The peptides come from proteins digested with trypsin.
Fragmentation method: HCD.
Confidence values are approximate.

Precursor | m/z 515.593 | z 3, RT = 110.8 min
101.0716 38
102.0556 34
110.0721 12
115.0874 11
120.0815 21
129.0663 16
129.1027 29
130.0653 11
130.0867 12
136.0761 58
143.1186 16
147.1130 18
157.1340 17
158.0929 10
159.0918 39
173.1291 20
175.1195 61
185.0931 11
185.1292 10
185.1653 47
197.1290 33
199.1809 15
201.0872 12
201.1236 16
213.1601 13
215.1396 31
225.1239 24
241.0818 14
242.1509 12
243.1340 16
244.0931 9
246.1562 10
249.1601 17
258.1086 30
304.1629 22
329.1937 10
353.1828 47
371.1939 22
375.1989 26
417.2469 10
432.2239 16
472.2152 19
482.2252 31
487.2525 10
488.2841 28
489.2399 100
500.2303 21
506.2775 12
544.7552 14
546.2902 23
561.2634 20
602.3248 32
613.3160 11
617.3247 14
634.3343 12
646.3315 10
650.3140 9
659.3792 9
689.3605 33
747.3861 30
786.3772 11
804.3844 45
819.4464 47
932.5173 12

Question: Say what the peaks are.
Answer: imm. Q at 101.0716 | a1 at 102.0556 | y1-NH3 at 158.0929 | int. SL-CO at 173.1291 | y1 at 175.1195 | int. AE at 201.0872 | int. SL at 201.1236 | a2 at 215.1396 | b2-H2O at 225.1239 | int. LQ at 242.1509 | b2 at 243.1340 | int. QD at 244.0931 | int. QE at 258.1086 | y2 at 304.1629 | b3-H2O at 353.1828 | b3 at 371.1939 | y3 at 375.1989 | y4-NH3 at 472.2152 | b4-H2O at 482.2252 | y4 at 489.2399 | b4 at 500.2303 | y5 at 602.3248 | b5 at 613.3160 | y6 at 689.3605 | y7-H2O at 786.3772 | y7 at 804.3844

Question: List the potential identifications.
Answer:
* ELQELQDSLNAER	almost certain

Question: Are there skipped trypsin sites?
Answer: Count: 0.

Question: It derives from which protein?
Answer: Nucleoprotein TPR (TPR, P12270), residues 1234 to 1246.

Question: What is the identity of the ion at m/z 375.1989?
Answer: You are looking at y3 at m/z 375.1989, which corresponds to the last 3 residues (AER), charge 1+.

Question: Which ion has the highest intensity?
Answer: The peak at m/z 489.2399 comes from y4, that is, the last 4 residues (NAER), charge 1+.